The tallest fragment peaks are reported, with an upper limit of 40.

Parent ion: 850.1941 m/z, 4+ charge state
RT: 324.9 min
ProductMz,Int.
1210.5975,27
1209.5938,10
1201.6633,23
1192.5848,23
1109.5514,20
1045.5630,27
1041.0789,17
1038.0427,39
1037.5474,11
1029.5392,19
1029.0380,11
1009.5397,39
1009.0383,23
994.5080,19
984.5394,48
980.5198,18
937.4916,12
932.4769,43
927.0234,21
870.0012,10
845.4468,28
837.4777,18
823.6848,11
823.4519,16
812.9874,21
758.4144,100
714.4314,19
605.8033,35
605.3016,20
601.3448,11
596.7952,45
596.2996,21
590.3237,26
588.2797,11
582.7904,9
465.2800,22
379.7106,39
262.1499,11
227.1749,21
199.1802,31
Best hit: IITHPNFNGNTLDNDIM(ox)LIK(lac)LSSPATLNSR
Confidence: 35%
Measured neutral mass: 3396.747 Da
Fragment annotation: y2 +SR (262.1499); y5 +TLN (590.3237); y7 +PA (758.4144); y7(2+) (379.7106); y8 +S (845.4468); y9 +S (932.4769); y10 +L (1045.5630); b2 +II (227.1749); b4 +TH (465.2800); b7 +PNF (823.4519); b8 +N (937.4916); b9 +G (994.5080); b11 +NT (1209.5938); b11(2+) (605.3016); y18-H2O(2+) (1029.5392); b11-NH3 (1192.5848); b11-H2O(2+) (596.2996); b11-NH3(2+) (596.7952); a2 (199.1802)

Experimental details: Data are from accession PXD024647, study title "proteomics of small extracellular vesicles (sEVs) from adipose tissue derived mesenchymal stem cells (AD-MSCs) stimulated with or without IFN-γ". The biological material was derived from Homo sapiens. Sample conditions: strain: adipose tissue-derived mesenchymal stem cells (passage 4); material: small extracellular vesicles from culture supernatant; treatment: interferon gamma pre-conditioning; medium: serum-free advanced DMEM with GlutaMAX; time: 48 h conditioning; extract: ultracentrifugation-enriched small extracellular vesicles, tryptic digest. Proteolytic enzyme: trypsin. The spectra were recorded on Q Exactive HF.